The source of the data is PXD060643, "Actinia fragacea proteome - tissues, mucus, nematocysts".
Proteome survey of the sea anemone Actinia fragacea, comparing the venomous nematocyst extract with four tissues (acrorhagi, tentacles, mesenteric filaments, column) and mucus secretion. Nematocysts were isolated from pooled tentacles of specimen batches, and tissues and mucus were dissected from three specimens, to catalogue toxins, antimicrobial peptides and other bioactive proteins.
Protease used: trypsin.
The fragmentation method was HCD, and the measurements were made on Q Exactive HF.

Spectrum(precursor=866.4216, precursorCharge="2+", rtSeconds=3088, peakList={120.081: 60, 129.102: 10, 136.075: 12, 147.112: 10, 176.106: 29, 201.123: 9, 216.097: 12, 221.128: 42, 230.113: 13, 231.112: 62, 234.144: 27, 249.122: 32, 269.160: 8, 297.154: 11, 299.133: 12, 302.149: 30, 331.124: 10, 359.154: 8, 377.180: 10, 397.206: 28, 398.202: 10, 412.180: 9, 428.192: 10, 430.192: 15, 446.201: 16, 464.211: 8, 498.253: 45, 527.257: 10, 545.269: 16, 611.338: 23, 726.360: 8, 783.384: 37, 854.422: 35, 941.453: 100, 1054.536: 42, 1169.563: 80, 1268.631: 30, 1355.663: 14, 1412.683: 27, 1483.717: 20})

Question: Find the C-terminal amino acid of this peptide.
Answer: Lysine, written K.

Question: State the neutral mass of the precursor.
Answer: Neutral mass: 1730.829 Da; formula: (m/z − 1.00728) × 2.

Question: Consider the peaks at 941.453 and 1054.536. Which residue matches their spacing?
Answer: Peak-to-peak difference 113.083; matches leucine or isoleucine (L/I), residue mass 113.084.

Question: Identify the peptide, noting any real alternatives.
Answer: FTAGSVDISAGDITYSK
Confidence in the match: 99%
Competing matches: n/a

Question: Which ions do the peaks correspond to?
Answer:
120.081,immonium F
129.102,y_1-H2O+
136.075,immonium Y
147.112,y_1+
201.123,int(IS)
216.097,int(AGS)
221.128,a_2+
230.113,int(TAG)
231.112,b_2-H2O+
234.144,y_2+
249.122,b_2+
302.149,b_3-H2O+
331.124,int(SAGD)
359.154,int(GSVD)
377.180,b_4+
397.206,y_3+
446.201,b_5-H2O+
464.211,b_5+
498.253,y_4+
545.269,b_6-H2O+
611.338,y_5+
726.360,y_6+
783.384,y_7+
854.422,y_8+
941.453,y_9+
1054.536,y_10+
1169.563,y_11+
1268.631,y_12+
1355.663,y_13+
1412.683,y_14+
1483.717,y_15+

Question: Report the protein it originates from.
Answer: Aminopeptidase (LOC116307796, A0A6P8J852, Actinia tenebrosa), residues 107 to 123.

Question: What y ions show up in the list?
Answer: y1, y2, y3, y4, y5, y6, y7, y8, y9, y10, y11, y12, y13, y14 and y15.

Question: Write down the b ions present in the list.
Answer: b2, b4 and b5.

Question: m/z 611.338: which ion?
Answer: m/z: 611.338 | Ion: y_5+ | Description: the last 5 residues (ITYSK), charge 1+